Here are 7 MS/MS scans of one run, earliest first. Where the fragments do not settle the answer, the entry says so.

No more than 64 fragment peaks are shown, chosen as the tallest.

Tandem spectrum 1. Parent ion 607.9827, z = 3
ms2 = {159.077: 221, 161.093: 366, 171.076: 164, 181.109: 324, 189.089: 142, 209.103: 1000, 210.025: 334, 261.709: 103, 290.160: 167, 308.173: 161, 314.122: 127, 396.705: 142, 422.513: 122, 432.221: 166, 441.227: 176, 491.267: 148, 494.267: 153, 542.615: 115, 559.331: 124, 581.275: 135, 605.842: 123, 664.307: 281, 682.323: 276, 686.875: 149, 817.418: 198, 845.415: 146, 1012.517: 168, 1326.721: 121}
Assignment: HAVSEGTKAVTKYTTSAA
ID confidence: probable
Peak annotations: b2 209.103 | y2 161.093 | a2 181.109 | b7-H2O 664.307 | b7 682.323 | internal GT 159.077 | b9^2+ 441.227 | y10 1012.517 | b3-H2O 290.160 | b9-H2O^2+ 432.221 | internal TS-H2O 171.076 | b3 308.173 | b13^2+ 686.875 | internal TS 189.089 | b8-H2O^2+ 396.705 | b6 581.275

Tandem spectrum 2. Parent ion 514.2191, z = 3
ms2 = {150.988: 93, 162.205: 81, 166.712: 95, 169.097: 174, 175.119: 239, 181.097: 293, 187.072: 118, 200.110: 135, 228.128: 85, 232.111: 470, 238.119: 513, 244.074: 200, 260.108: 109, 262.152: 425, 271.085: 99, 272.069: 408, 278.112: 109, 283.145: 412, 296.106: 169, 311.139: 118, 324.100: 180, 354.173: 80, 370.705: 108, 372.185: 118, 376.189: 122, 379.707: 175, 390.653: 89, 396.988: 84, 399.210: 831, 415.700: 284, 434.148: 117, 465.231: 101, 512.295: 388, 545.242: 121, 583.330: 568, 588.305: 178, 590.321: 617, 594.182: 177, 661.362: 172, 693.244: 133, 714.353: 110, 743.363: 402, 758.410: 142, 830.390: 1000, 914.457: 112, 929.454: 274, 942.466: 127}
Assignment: QC(cam)YC(cam)VSC(cam)AIHSR
ID confidence: secure
Peak annotations: y7 830.390 | y3 399.210 | y5 583.330 | internal C(cam)V-CO 232.111 | y2 262.152 | b2-NH3 272.069 | y6 743.363 | y4 512.295 | y7^2+ 415.700 | y8 929.454 | y1 175.119 | internal C(cam)Y 324.100 | b4-H2O 594.182 | internal C(cam)Y-CO 296.106 | y3^2+ 200.110 | b5-H2O 693.244 | y9^2+ 545.242 | y6^2+ 372.185 | b3-H2O 434.148 | internal C(cam)V 260.108 | y8^2+ 465.231 | b2-H2O 271.085

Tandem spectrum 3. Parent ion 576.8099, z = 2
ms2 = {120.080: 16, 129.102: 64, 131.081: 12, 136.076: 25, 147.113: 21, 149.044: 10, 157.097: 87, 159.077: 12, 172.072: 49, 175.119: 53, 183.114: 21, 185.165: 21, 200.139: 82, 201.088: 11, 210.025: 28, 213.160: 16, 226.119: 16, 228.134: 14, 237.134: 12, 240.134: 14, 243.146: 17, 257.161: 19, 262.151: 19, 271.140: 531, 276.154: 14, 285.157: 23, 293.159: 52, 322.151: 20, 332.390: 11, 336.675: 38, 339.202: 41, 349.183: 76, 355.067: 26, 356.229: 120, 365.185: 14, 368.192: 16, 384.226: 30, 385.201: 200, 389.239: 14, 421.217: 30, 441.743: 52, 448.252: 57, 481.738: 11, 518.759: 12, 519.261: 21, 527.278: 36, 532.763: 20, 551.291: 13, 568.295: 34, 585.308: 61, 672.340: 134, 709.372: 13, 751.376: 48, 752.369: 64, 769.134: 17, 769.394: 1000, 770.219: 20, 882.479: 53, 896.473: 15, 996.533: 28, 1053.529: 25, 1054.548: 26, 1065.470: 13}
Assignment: AAQIHQDTLR
ID confidence: outside chance
Peak annotations: y6 769.394 | b3 271.140 | y6^2+ 385.201 | a4 356.229 | y6-NH3 752.369 | y1 175.119 | y7 882.479 | y7^2+ 441.743 | prec-NH3^2+ 568.295 | b4 384.226 | a3 243.146

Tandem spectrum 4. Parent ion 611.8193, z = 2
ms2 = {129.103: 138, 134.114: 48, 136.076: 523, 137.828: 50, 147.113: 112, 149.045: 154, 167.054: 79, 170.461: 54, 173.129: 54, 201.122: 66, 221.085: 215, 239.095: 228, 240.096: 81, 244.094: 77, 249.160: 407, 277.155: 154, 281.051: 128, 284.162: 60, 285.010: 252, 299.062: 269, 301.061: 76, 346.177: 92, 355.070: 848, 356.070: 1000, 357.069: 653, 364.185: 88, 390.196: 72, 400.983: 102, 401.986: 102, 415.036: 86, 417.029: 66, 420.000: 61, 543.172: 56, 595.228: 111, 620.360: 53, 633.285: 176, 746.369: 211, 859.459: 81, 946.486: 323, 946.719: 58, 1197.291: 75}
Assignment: LYSLINENEK
ID confidence: secure
Peak annotations: imm. Y 136.076 | a2 249.160 | y8 946.486 | y6 746.369 | y5 633.285 | b2 277.155 | y1-H2O 129.103 | y1 147.113 | b3-H2O 346.177 | b3 364.185 | y7 859.459 | y3 390.196

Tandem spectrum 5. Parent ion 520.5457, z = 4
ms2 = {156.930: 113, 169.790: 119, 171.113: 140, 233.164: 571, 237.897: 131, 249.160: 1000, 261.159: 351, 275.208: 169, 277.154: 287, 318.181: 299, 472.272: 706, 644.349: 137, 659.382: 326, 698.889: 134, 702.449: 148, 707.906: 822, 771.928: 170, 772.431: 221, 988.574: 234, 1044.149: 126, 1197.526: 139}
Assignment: YIFLGAPGSGKGTQSLNLKK
ID confidence: probable
Peak annotations: a2 249.160 | y14^2+ 707.906 | y14^3+ 472.272 | internal IF-CO 233.164 | internal IF 261.159 | y13^2+ 659.382 | internal FLG 318.181 | b2 277.154 | y9 988.574 | y16^2+ M+1 772.431 | y16^2+ 771.928 | y2 275.208 | y6 702.449 | internal LG 171.113 | y14-H2O^2+ 698.889

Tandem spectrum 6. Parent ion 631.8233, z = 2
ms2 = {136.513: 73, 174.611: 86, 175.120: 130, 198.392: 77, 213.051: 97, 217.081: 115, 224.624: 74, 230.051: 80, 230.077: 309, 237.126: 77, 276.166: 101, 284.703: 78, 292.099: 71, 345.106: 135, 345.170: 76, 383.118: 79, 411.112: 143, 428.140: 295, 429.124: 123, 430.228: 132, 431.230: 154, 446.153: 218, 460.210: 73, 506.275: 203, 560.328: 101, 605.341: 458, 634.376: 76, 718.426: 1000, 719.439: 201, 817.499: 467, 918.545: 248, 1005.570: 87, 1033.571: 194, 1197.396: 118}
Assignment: DNDTVIVMVTR
ID confidence: secure
Peak annotations: y6 718.426 | y7 817.499 | y5 605.341 | b2 230.077 | b4-H2O 428.140 | y8 918.545 | b4 446.153 | y4 506.275 | y9 1033.571 | internal VMVT 431.230 | b3 345.106 | y1 175.120 | b4-NH3 429.124 | internal DT 217.081 | y2 276.166 | b2-NH3 213.051

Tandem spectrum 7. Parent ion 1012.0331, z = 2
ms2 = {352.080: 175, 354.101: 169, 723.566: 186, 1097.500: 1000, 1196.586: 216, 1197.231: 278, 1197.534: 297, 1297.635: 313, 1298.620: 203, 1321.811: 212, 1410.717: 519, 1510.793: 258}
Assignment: SIKNAVITVPAYFNDSQR
ID confidence: uncertain
Peak annotations: y9 1097.500 | y12 1410.717 | y11 1297.635 | y10 1196.586

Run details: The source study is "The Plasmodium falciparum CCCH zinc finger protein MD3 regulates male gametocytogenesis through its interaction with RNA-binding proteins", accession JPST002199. Sample conditions: organism: Plasmodium falciparum. The proteins underwent trypsin digestion. Fragmentation: HCD.